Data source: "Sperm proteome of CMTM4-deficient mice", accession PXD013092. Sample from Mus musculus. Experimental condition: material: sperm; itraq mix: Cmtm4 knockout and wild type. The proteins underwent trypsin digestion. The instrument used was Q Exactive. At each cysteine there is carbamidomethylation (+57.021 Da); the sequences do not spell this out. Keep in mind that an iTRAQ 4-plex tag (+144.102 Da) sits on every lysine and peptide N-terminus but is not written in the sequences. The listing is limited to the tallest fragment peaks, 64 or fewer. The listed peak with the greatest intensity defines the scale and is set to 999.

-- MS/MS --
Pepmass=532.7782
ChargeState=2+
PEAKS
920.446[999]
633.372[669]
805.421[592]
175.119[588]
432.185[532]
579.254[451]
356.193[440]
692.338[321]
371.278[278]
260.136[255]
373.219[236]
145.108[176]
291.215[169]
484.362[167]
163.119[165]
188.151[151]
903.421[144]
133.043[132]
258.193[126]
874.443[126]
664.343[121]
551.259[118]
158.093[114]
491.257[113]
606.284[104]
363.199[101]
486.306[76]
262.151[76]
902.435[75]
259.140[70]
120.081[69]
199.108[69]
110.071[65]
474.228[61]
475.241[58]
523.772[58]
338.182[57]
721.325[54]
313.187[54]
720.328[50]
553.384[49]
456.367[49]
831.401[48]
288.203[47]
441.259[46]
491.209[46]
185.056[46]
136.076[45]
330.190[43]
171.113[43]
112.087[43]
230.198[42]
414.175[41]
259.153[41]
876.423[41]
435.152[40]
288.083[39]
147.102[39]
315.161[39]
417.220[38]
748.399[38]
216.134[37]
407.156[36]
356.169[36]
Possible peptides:
1. N(+0.98)GDFLPTR (99%)
Explained intensity: 55%
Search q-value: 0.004
Organism: Mus musculus
Fragment assignments:
immonium R-NH3: 112.087
immonium F: 120.081
cleaved tag: 145.108
y1-NH3: 158.093
internal PT-CO: 171.113
y1: 175.119
internal PT: 199.108
y2-NH3: 259.140
b1: 260.136
y3-NH3: 356.193
y3: 373.219
b3-H2O: 414.175
b3: 432.185
y4: 486.306
precursor-H2O++: 523.772
a4: 551.259
b4: 579.254
y5: 633.372
a5: 664.343
b5: 692.338
y6: 748.399
y7: 805.421